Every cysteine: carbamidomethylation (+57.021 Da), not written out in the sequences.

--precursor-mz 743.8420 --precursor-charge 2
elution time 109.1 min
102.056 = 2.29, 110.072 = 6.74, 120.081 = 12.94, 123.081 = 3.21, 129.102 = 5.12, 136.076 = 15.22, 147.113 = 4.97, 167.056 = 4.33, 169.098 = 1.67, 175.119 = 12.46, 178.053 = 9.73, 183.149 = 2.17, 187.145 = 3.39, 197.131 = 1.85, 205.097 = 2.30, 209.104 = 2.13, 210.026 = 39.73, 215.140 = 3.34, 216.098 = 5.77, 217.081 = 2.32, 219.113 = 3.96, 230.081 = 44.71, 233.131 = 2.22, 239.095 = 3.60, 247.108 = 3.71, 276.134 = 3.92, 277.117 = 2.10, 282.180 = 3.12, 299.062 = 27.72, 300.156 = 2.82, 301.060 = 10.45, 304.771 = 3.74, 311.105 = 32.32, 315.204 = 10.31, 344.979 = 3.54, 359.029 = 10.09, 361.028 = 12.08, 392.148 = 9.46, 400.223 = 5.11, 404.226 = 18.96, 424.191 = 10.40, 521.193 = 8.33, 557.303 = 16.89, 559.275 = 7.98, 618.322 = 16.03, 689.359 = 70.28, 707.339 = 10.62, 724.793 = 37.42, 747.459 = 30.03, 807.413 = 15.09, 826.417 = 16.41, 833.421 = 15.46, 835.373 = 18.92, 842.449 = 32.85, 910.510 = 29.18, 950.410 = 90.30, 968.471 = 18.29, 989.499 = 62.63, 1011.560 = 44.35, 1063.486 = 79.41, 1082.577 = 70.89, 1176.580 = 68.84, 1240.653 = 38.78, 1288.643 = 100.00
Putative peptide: YM(+15.99)LLDEFEDAPK
ID confidence: 99%
Mods: oxidation on M2
Mass error: -0.2 ppm
Cleavages seen: 7 of 11
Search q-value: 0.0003
Source protein: Putative ABC transporter (CrMRP2, Q50JT7)
Residues the ladder does not order: Y1-M2, E6-F7, E8-D9, A10-P11
Labelled peaks: y1 147.113; y3 315.204; y5 559.275; y7 835.373; y8 950.410; y9 1063.486; y10 1176.580; b2 311.105; b3 424.191; y1-18 129.102; b2-64 247.108; int DEF 392.148; immonium E 102.056; immonium F 120.081; immonium Y 136.076

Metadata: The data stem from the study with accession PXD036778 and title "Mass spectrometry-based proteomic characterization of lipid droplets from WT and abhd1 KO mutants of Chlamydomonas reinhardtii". The specimen is from Chlamydomonas reinhardtii. The sample: material: isolated lipid droplets; treatment: nitrogen starvation; genotype: wild type. Enzyme: trypsin. Source instrument: Q Exactive HF.